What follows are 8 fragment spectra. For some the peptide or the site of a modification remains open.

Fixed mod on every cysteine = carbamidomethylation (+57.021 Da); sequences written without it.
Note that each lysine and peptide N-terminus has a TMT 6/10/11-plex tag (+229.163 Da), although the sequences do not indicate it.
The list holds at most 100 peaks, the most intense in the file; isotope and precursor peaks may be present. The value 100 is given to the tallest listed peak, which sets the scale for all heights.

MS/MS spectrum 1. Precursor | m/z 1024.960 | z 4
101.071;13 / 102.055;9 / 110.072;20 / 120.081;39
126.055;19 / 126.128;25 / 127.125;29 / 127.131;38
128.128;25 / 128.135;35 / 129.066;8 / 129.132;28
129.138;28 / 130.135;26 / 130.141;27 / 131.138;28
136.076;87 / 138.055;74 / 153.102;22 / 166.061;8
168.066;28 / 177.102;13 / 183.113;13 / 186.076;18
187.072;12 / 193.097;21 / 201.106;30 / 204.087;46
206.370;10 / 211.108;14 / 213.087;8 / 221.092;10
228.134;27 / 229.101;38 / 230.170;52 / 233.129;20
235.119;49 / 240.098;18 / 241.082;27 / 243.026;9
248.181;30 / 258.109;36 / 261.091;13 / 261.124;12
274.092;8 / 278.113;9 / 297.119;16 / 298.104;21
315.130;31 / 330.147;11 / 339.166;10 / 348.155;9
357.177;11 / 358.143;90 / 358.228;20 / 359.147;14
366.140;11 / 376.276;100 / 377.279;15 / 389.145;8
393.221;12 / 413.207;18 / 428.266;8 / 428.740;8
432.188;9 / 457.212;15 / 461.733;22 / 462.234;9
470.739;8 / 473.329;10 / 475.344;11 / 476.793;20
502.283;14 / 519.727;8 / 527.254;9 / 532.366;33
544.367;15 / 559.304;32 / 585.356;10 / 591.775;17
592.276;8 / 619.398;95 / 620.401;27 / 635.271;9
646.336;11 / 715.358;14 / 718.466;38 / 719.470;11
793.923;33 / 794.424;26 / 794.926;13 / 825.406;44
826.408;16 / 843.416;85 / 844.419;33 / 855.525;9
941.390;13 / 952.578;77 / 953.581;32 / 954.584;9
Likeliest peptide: none found

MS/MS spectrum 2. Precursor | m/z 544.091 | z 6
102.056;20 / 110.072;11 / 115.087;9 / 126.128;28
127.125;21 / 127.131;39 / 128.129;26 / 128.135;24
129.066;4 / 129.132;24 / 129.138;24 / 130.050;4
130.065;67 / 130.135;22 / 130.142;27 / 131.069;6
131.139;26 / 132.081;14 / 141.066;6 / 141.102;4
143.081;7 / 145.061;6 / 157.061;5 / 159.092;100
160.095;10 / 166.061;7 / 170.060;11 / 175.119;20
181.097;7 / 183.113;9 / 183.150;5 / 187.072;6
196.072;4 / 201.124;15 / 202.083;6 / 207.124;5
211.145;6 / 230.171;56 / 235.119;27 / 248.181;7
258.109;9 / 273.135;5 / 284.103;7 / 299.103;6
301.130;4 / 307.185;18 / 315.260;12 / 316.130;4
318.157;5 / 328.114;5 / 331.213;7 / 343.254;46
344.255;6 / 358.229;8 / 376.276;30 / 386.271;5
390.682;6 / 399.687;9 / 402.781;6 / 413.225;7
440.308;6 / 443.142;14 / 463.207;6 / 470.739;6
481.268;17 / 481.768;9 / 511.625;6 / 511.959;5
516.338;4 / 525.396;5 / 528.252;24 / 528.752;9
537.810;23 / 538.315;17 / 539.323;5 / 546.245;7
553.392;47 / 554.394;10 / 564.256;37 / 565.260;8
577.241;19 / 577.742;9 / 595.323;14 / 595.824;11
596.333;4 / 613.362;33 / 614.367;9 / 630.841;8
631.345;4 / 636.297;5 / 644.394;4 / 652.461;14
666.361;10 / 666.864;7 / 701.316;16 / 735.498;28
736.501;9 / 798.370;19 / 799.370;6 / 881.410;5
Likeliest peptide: no confident match

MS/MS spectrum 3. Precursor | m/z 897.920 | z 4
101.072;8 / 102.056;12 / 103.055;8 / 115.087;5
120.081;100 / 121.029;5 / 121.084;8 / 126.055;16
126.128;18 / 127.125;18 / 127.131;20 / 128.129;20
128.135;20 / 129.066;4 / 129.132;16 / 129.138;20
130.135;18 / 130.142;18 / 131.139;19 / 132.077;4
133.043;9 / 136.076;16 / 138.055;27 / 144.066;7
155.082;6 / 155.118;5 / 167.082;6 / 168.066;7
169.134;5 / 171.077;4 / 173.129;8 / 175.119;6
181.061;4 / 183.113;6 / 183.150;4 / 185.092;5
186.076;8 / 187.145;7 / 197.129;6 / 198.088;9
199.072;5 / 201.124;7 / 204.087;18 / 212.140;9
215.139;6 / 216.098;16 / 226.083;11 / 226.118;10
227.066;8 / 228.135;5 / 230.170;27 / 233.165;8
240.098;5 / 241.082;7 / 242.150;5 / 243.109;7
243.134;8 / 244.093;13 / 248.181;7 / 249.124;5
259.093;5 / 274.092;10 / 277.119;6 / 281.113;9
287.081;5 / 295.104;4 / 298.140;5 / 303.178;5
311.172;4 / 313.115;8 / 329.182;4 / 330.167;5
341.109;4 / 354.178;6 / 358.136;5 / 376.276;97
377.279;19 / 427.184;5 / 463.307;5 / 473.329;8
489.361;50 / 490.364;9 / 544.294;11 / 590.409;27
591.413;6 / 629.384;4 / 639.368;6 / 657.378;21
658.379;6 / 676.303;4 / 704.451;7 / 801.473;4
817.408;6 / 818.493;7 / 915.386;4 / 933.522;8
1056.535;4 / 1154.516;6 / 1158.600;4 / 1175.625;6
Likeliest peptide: not identified

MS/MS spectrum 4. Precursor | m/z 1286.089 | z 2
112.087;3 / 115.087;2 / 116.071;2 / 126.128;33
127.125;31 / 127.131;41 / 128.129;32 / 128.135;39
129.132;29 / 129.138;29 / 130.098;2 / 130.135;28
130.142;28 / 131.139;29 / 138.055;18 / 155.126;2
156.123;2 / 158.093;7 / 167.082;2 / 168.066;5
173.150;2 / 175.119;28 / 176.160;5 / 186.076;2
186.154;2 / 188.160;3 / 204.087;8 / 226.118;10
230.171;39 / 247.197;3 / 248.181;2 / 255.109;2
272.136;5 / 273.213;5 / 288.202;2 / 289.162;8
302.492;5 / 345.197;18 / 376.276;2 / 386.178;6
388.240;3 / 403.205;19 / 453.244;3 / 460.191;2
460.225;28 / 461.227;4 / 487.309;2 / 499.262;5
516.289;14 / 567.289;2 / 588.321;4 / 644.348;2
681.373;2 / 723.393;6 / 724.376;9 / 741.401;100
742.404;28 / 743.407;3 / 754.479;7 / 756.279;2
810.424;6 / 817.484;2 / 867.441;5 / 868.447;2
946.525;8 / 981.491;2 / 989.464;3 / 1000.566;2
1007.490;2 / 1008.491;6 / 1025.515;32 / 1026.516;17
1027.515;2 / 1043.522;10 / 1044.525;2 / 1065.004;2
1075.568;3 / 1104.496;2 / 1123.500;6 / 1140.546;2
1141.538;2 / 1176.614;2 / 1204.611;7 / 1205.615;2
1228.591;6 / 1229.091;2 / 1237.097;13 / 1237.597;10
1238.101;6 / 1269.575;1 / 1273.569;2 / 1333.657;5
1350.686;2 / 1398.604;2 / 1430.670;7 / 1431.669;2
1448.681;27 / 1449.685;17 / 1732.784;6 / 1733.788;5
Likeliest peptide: DDKEEEEDGTGS[Phospho]PQLNNR
Reliability: 99%
Theoretical neutral mass: 2570.1539 Da; Bond coverage: 14 of 17
Peak assignments:
* 175.12 = y1
* 289.16 = y2
* 403.21 = y3
* 516.29 = y4
* 644.35 = y5
* 741.40 = y6
* 1123.50 = y10
* 345.20 = b1
* 460.23 = b2
* 817.48 = b3
* 946.53 = b4
* 1075.57 = b5
* 1204.61 = b6
* 1333.66 = b7
* 1448.68 = b8
* 158.09 = y1-NH3
* 272.14 = y2-NH3
* 386.18 = y3-NH3
* 499.26 = y4-NH3
* 724.38 = y6-NH3
* 810.42 = y7-H3PO4
* 867.44 = y8-H3PO4
* 1025.52 = y10-H3PO4
* 1140.55 = y11-H3PO4
* 1269.58 = y12-H3PO4
* 1007.49 = y16-H3PO4^2+
* 1065.00 = y17-H3PO4^2+
* 1430.67 = b8-H2O
* 1732.78 = b12-H3PO4
* 1176.61 = a6
* 1237.10 = precursor-H3PO4^2+
* 226.12 = PQ internal
* 453.24 = PQLN internal
* 487.31 = KE internal
* 567.29 = PQLNN internal
* 112.09 = imm(R-NH3)
* 230.17 = tag ion
* 126.13 = tag reporter
* 127.13 = tag reporter
* 127.13 = tag reporter
* 128.13 = tag reporter
* 128.14 = tag reporter
* 129.13 = tag reporter
* 129.14 = tag reporter
* 130.14 = tag reporter
* 130.14 = tag reporter
* 131.14 = tag reporter
* 461.23 = b2 isotope
* 742.40 = y6 isotope
* 743.41 = y6 2nd isotope
* 868.45 = y8-H3PO4 isotope
* 1026.52 = y10-H3PO4 isotope
* 1027.52 = y10-H3PO4 2nd isotope
* 1141.54 = y11-H3PO4 isotope
* 1205.62 = b6 isotope
* 1237.60 = precursor-H3PO4^2+ isotope
* 1238.10 = precursor-H3PO4^2+ 2nd isotope
* 1431.67 = b8-H2O isotope
* 1449.69 = b8 isotope
* 1733.79 = b12-H3PO4 isotope

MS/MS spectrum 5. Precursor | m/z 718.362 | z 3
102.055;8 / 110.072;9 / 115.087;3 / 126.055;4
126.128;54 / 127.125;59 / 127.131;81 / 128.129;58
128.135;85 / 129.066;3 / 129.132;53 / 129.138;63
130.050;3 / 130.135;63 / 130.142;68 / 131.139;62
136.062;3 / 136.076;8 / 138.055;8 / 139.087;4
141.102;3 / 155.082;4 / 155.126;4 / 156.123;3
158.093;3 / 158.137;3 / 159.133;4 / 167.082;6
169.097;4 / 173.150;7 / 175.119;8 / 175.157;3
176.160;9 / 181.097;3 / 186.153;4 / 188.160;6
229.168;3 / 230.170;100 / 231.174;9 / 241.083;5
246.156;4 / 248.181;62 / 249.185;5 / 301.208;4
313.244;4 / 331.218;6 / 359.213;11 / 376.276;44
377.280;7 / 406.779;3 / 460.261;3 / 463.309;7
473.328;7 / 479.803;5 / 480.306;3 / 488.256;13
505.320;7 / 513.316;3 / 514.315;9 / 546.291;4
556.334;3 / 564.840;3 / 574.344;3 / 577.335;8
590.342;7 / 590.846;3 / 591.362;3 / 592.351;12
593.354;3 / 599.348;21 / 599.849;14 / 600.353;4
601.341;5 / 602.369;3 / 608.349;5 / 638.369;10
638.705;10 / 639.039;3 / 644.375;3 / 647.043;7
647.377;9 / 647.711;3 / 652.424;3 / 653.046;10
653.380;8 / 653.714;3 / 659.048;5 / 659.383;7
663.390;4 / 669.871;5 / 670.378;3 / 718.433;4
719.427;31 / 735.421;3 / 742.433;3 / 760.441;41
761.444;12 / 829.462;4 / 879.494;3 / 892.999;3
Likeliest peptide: EELKS[Phospho]TS[Phospho]PASEK
Reliability: 95%
Theoretical neutral mass: 2152.0674 Da; Bond coverage: 9 of 11
Peak assignments:
* 376.28 = y1
* 505.32 = y2
* 592.35 = y3
* 663.39 = y4
* 760.44 = y5
* 359.21 = b1
* 488.26 = b2
* 601.34 = b3
* 479.80 = b4^2+
* 574.34 = y3-H2O
* 742.43 = y5-H2O
* 829.46 = y6-H3PO4
* 514.32 = b5-H3PO4^2+
* 564.84 = b6-H3PO4^2+
* 331.22 = a1
* 460.26 = a2
* 102.06 = imm(E)
* 230.17 = tag ion
* 126.13 = tag reporter
* 127.13 = tag reporter
* 127.13 = tag reporter
* 128.13 = tag reporter
* 128.14 = tag reporter
* 129.13 = tag reporter
* 129.14 = tag reporter
* 130.14 = tag reporter
* 130.14 = tag reporter
* 131.14 = tag reporter
* 231.17 = tag ion isotope
* 377.28 = y1 isotope
* 480.31 = b4^2+ isotope
* 593.35 = y3 isotope
* 761.44 = y5 isotope

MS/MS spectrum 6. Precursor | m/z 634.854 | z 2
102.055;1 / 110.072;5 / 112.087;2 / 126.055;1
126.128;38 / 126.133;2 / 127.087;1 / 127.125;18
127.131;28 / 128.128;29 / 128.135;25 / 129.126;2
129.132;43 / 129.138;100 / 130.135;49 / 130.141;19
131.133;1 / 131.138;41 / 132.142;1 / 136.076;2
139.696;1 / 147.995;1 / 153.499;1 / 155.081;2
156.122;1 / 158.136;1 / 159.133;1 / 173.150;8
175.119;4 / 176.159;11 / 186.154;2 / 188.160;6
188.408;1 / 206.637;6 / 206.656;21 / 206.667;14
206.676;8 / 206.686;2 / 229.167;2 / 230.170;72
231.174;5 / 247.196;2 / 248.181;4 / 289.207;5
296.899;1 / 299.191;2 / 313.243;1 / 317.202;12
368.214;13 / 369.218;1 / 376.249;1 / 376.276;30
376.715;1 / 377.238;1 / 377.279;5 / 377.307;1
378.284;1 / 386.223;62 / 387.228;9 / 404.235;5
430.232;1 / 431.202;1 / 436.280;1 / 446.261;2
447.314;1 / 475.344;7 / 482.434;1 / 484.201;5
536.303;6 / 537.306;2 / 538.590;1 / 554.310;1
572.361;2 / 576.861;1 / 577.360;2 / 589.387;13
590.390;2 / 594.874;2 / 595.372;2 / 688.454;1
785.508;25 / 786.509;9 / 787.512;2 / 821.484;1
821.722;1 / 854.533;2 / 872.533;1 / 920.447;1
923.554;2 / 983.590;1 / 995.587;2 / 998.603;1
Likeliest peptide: SS[Phospho]PVNVK
Reliability: 95%
Theoretical neutral mass: 1267.6943 Da; Bond coverage: 6 of 6
Peak assignments:
* 376.28 = y1
* 475.34 = y2
* 589.39 = y3
* 688.45 = y4
* 785.51 = y5
* 317.20 = b1
* 484.20 = b2
* 572.36 = y3-NH3
* 854.53 = y6-H3PO4
* 386.22 = b2-H3PO4
* 289.21 = a1
* 230.17 = tag ion
* 126.13 = tag reporter
* 126.13 = tag reporter
* 127.13 = tag reporter
* 127.13 = tag reporter
* 128.13 = tag reporter
* 128.14 = tag reporter
* 129.13 = tag reporter
* 129.13 = tag reporter
* 129.14 = tag reporter
* 130.14 = tag reporter
* 130.14 = tag reporter
* 131.13 = tag reporter
* 131.14 = tag reporter
* 132.14 = tag reporter isotope
* 231.17 = tag ion isotope
* 377.28 = y1 isotope
* 378.28 = y1 2nd isotope
* 387.23 = b2-H3PO4 isotope
* 590.39 = y3 isotope
* 786.51 = y5 isotope
* 787.51 = y5 2nd isotope

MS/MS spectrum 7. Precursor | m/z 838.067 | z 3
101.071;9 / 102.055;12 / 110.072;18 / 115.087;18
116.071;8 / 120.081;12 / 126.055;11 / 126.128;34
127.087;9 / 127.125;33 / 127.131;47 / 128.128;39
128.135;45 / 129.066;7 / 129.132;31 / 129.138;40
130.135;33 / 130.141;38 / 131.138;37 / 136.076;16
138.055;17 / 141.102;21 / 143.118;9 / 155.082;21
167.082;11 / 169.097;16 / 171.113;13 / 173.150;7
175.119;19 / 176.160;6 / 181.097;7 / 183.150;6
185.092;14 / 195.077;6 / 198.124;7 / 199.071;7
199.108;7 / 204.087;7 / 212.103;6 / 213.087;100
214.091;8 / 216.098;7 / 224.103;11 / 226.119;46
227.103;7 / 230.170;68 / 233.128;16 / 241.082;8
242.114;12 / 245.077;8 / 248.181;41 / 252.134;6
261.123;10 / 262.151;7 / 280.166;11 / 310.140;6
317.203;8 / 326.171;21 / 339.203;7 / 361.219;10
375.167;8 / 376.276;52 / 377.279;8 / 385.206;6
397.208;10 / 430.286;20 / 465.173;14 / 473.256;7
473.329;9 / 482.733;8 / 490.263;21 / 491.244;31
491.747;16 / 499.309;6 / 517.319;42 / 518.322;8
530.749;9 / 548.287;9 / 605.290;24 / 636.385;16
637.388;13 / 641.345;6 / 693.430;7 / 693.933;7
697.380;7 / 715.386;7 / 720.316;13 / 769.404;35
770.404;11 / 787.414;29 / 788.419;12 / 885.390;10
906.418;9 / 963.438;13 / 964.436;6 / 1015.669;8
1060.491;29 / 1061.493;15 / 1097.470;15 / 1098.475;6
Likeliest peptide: not identified

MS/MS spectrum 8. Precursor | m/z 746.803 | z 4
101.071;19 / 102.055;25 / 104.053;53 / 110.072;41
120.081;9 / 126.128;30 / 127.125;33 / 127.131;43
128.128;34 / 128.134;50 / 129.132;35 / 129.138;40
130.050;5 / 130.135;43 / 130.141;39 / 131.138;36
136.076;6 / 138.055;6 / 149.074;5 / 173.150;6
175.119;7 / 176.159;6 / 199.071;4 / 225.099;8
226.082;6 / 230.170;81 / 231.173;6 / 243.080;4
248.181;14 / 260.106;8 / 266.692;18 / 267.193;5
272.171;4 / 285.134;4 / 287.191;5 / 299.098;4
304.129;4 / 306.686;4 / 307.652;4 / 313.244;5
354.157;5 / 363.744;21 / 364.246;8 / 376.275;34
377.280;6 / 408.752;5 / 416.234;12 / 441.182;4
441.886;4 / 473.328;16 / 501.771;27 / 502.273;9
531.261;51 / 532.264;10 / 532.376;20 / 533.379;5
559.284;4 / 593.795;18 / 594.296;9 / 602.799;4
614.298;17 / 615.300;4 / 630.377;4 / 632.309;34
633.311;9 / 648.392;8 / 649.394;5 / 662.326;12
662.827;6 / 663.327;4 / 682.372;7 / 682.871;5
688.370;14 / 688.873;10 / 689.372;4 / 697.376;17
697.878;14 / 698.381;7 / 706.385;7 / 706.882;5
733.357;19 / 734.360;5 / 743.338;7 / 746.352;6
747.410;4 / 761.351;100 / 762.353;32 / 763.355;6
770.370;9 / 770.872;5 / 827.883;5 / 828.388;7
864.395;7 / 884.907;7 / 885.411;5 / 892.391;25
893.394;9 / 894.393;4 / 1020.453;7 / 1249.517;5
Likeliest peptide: GEDTEMQNDS[Phospho]FHS[Phospho]DSHMDRK
Reliability: 99%
Theoretical neutral mass: 2983.1921 Da; Bond coverage: 12 of 19
Peak assignments:
* 376.28 = y1
* 532.38 = y2
* 266.69 = y2^2+
* 501.77 = y6^2+
* 559.28 = y7^2+
* 287.19 = b1
* 416.23 = b2
* 531.26 = b3
* 632.31 = b4
* 761.35 = b5
* 892.39 = b6
* 1020.45 = b7
* 1249.52 = b9
* 630.38 = y3-NH3
* 593.80 = y8-H3PO4^2+
* 662.33 = y9-H3PO4^2+
* 614.30 = b4-H2O
* 743.34 = b5-H2O
* 733.36 = a5
* 864.40 = a6
* 225.10 = SH internal
* 260.11 = MQ internal
* 285.13 = FH internal
* 101.07 = imm(Q)
* 102.06 = imm(E)
* 104.05 = imm(M)
* 110.07 = imm(H)
* 120.08 = imm(F)
* 230.17 = tag ion
* 126.13 = tag reporter
* 127.13 = tag reporter
* 127.13 = tag reporter
* 128.13 = tag reporter
* 128.13 = tag reporter
* 129.13 = tag reporter
* 129.14 = tag reporter
* 130.14 = tag reporter
* 130.14 = tag reporter
* 131.14 = tag reporter
* 231.17 = tag ion isotope
* 267.19 = y2^2+ isotope
* 377.28 = y1 isotope
* 502.27 = y6^2+ isotope
* 532.26 = b3 isotope
* 533.38 = y2 isotope
* 594.30 = y8-H3PO4^2+ isotope
* 615.30 = b4-H2O isotope
* 633.31 = b4 isotope
* 662.83 = y9-H3PO4^2+ isotope
* 663.33 = y9-H3PO4^2+ 2nd isotope
* 734.36 = a5 isotope
* 762.35 = b5 isotope
* 763.36 = b5 2nd isotope
* 893.39 = b6 isotope
* 894.39 = b6 2nd isotope

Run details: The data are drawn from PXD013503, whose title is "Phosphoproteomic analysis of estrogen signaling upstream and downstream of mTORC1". organism=Homo sapiens. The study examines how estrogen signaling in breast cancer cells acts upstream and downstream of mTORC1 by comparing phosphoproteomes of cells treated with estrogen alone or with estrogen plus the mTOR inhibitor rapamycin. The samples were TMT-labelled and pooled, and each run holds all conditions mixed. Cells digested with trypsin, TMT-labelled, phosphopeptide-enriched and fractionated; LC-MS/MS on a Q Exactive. The measurements were made on Q Exactive.